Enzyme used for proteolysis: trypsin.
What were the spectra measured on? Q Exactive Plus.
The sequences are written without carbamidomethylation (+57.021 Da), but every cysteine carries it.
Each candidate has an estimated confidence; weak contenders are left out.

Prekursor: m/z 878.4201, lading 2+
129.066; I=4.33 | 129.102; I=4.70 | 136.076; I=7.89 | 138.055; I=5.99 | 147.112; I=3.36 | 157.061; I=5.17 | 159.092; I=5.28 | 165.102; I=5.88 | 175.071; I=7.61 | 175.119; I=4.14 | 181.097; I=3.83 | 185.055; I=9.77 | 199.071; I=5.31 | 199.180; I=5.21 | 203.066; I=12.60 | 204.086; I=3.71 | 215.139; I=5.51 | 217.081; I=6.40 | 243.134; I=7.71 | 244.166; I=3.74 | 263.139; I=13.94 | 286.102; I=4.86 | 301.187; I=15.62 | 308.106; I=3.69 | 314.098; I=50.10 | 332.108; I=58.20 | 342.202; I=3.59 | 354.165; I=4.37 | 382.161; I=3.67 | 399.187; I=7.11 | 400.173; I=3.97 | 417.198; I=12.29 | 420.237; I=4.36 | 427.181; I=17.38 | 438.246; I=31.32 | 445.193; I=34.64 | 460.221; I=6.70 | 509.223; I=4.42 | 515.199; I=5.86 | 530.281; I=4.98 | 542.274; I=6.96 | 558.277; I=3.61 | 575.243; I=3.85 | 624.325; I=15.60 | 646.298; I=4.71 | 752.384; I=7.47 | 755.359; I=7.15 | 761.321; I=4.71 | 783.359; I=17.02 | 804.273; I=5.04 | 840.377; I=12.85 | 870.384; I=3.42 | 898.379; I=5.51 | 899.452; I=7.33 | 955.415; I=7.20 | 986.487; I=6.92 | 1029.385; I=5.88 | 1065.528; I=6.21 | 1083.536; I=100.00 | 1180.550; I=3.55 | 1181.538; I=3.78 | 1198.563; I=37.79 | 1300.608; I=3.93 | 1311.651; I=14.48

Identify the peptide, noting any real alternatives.
N[Deamidated]SELIDPSFQWHGPK (prob. 0.98)

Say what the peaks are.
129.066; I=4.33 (n/a) | 129.102; I=4.70 (y1-18) | 136.076; I=7.89 (n/a) | 138.055; I=5.99 (n/a) | 147.112; I=3.36 (y1) | 157.061; I=5.17 (n/a) | 159.092; I=5.28 (imm(W)) | 165.102; I=5.88 (n/a) | 175.071; I=7.61 (a2) | 175.119; I=4.14 (n/a) | 181.097; I=3.83 (n/a) | 185.055; I=9.77 (b2-18) | 199.071; I=5.31 (internal SE-18) | 199.180; I=5.21 (n/a) | 203.066; I=12.60 (b2) | 204.086; I=3.71 (n/a) | 215.139; I=5.51 (internal EL-28) | 217.081; I=6.40 (internal SE) | 243.134; I=7.71 (internal EL) | 244.166; I=3.74 (y2) | 263.139; I=13.94 (n/a) | 286.102; I=4.86 (n/a) | 301.187; I=15.62 (y3) | 308.106; I=3.69 (n/a) | 314.098; I=50.10 (b3-18) | 332.108; I=58.20 (b3) | 342.202; I=3.59 (internal LID) | 354.165; I=4.37 (n/a) | 382.161; I=3.67 (n/a) | 399.187; I=7.11 (n/a) | 400.173; I=3.97 (n/a) | 417.198; I=12.29 (a4) | 420.237; I=4.36 (y4-18) | 427.181; I=17.38 (b4-18) | 438.246; I=31.32 (y4) | 445.193; I=34.64 (b4) | 460.221; I=6.70 (internal PSFQ) | 509.223; I=4.42 (internal QWHG) | 515.199; I=5.86 (n/a) | 530.281; I=4.98 (a5) | 542.274; I=6.96 (y9^2) | 558.277; I=3.61 (b5) | 575.243; I=3.85 (n/a) | 624.325; I=15.60 (y5) | 646.298; I=4.71 (internal PSFQW) | 752.384; I=7.47 (y6) | 755.359; I=7.15 (n/a) | 761.321; I=4.71 (n/a) | 783.359; I=17.02 (internal PSFQWH) | 804.273; I=5.04 (n/a) | 840.377; I=12.85 (n/a) | 870.384; I=3.42 (n/a) | 898.379; I=5.51 (n/a) | 899.452; I=7.33 (y7) | 955.415; I=7.20 (n/a) | 986.487; I=6.92 (y8) | 1029.385; I=5.88 (n/a) | 1065.528; I=6.21 (y9-18) | 1083.536; I=100.00 (y9) | 1180.550; I=3.55 (y10-18) | 1181.538; I=3.78 (y10-17) | 1198.563; I=37.79 (y10) | 1300.608; I=3.93 (n/a) | 1311.651; I=14.48 (y11)

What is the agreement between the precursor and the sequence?
Expected m/z 878.4205; deviation -0.4 ppm.

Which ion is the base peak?
m/z 1083.536 represents y9, namely the last 9 residues (PSFQWHGPK), charge 1+.

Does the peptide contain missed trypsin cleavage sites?
Missed cleavages: none.

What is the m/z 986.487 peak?
The signal at m/z 986.487 is annotated y8: the last 8 residues (SFQWHGPK), charge 1+.